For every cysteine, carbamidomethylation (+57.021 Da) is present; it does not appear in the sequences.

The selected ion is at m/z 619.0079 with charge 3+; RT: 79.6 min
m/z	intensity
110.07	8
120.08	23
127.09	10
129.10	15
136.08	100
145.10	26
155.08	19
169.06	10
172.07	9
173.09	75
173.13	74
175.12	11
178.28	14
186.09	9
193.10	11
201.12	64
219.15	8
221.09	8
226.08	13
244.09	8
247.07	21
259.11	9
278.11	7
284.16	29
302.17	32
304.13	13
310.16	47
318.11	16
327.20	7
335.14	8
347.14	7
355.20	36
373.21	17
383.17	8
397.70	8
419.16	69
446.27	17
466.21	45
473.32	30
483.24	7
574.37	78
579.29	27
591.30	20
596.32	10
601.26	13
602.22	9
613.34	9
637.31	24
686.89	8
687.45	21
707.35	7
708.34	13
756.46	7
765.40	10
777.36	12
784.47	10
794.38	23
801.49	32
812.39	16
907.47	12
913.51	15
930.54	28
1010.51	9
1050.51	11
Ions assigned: {"473.32": "y4", "574.37": "y5", "687.45": "y6", "801.49": "y7", "930.54": "y8", "686.89": "y12^2", "483.24": "b2", "596.32": "b3", "812.39": "b5", "129.10": "y1-H2O", "784.47": "y7-NH3", "913.51": "y8-NH3", "466.21": "b2-NH3", "579.29": "b3-NH3", "707.35": "b4-H2O", "708.34": "b4-NH3", "794.38": "b5-H2O", "397.70": "b5-H2O^2", "907.47": "b6-H2O", "613.34": "parent-NH3^3"}
Suggested sequence: QK[Biotin]LESIENLTGLRK (confidence 85%)
PTMs: biotinylation on K2
Calculated monoisotopic mass: 1854.0033 Da
Share of listed intensity explained: 30%
Backbone bonds with an ion: 8 of 13
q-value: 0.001
Protein match: Proliferation marker protein Ki-67 (Mki67, E9PVX6)
Residues: 1419-1432
Precursor neutral mass: 1854.002 Da

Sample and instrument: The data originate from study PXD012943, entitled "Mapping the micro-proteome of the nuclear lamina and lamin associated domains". The sample material stems from Mus musculus. Proximity labelling (BioID with BioSITe peptide enrichment) in mouse fibroblasts maps proteins at the nuclear lamina and lamin-associated domains (LADs). Cells expressing BirA-m6A-tracer with DD-Dam-LMNB1 were grown with or without shield-1 ligand, and compared with LAP2β-BioID and BirA-m6A-tracer-only controls. Digested with trypsin. Tandem mass spectra were obtained on LTQ Orbitrap by means of HCD fragmentation.